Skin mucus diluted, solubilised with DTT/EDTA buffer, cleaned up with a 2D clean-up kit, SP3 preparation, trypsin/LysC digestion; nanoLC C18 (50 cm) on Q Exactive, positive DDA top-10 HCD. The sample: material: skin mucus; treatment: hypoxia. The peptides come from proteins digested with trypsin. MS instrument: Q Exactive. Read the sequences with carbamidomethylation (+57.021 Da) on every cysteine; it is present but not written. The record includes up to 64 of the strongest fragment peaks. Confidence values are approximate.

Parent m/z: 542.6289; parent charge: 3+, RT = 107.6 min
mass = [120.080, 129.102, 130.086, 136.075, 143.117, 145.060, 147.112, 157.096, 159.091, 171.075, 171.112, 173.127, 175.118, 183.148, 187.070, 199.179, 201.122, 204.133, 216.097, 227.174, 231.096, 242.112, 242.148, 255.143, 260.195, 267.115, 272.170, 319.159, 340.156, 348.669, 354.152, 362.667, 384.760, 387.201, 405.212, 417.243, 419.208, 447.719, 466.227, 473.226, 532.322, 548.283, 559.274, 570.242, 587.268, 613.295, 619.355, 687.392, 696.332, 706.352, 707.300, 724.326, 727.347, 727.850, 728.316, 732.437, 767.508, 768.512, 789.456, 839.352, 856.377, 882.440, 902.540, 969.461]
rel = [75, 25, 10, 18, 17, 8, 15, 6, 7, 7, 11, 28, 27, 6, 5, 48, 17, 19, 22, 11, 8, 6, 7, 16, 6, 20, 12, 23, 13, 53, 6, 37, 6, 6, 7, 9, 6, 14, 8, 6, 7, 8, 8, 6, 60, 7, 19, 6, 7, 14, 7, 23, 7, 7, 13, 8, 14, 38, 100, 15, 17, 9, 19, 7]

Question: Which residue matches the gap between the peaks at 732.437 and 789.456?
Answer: Gap: 57.019 | Match: glycine (G) | Residue mass: 57.021

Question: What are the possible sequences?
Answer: RMANNHIGISFIPR (confident)

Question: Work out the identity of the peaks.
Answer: {"imm(F)": 120.080, "int IG-CO": 143.117, "int IG": 171.112, "int IS-CO": 173.127, "y1": 175.118, "int IS": 201.122, "y2-NH3": 255.143, "y2": 272.170, "b6-NH3(2+)": 354.152, "b6(2+)": 362.667, "int GISF": 405.212, "b7(2+)": 419.208, "b8(2+)": 447.719, "b4": 473.226, "y4": 532.322, "a5": 559.274, "b5-NH3": 570.242, "b5": 587.268, "y5": 619.355, "a6": 696.332, "b6-NH3": 707.300, "b6": 724.326, "y6": 732.437, "y7": 789.456, "y8": 902.540}

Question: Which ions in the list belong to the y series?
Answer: y1, y2, y4, y5, y6, y7 and y8.

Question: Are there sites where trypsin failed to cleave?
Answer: 1; cleavage was missed after R1.

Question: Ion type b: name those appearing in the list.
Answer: b4, b5, b6, b7 and b8.

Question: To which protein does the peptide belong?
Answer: Filamin B (FLNB, A0A671XTP3), residues 1941 to 1954.